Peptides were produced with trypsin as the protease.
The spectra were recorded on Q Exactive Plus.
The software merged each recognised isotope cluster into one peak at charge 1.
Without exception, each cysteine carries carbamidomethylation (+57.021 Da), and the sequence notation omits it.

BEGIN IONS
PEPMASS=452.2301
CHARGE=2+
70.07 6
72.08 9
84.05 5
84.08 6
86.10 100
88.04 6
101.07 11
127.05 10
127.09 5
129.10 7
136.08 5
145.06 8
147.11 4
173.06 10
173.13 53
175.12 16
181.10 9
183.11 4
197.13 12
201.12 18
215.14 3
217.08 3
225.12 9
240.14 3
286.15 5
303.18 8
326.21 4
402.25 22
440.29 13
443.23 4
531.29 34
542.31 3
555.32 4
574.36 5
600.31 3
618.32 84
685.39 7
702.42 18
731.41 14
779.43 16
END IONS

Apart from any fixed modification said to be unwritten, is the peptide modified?
No modification to report.

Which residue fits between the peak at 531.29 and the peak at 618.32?
gap=87.03; residue=serine (S); residue mass=87.03

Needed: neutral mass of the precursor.
From (m/z − 1.00728) × 2 we get 902.446 Da.

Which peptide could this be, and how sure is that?
GDLSEVQR - 99%

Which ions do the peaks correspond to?
y1 = 175.12; y2 = 303.18; y3 = 402.25; y4 = 531.29; y5 = 618.32; y6 = 731.41; b2 = 173.06; y5-H2O = 600.31; a2 = 145.06; parent-H2O(2+) = 443.23; internal-LS-CO = 173.13; internal-LS-H2O = 183.11; internal-LS = 201.12; internal-SE = 217.08; imm V = 72.08; imm E-H2O = 84.05; imm L/I = 86.10; imm D = 88.04; imm Q = 101.07

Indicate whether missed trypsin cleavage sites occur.
No, none.

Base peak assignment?
The peak at m/z 86.10 is imm L/I: the immonium ion of leucine or isoleucine.

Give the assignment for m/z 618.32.
The peak at m/z 618.32 is the ion y5, which here means the last 5 residues (SEVQR), charge 1+.